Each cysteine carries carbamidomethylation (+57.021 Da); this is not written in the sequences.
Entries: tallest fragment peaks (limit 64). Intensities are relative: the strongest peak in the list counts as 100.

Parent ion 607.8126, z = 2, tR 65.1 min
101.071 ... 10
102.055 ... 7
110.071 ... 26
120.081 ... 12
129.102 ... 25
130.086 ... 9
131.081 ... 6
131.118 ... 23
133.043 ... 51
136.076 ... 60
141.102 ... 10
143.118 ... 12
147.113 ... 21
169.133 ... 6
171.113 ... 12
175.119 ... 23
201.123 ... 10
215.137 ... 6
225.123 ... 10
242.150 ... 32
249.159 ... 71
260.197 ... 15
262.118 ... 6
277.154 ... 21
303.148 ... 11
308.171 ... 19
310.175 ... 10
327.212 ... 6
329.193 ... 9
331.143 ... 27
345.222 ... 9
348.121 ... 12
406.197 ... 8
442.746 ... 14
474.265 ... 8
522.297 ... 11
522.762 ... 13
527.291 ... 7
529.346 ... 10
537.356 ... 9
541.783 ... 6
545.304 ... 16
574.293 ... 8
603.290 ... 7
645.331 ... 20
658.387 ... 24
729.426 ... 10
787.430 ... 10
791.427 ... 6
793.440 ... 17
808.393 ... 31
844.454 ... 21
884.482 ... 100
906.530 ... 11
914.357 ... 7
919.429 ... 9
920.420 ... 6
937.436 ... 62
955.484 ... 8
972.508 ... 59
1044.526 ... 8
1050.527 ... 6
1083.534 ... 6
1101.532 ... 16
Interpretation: IGCPEEAALVR, very strong, 99%
Intensity explained: 29%
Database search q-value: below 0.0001
Measured neutral mass: 1213.611 Da
Stretches of unproven order: A7-V10
Fragment matches: 102.06: imm E; 133.04: imm C(cam); 143.12: a2; 171.11: b2; 175.12: y1; 303.15: a3; 331.14: b3; 442.75: y8 2+; 522.76: y9 2+; 529.35: y5; 658.39: y6; 787.43: y7; 884.48: y8; 1101.53: y10

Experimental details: The peptides come from proteins digested with trypsin. Fragmentation by HCD; spectra measured on Orbitrap Exploris 480.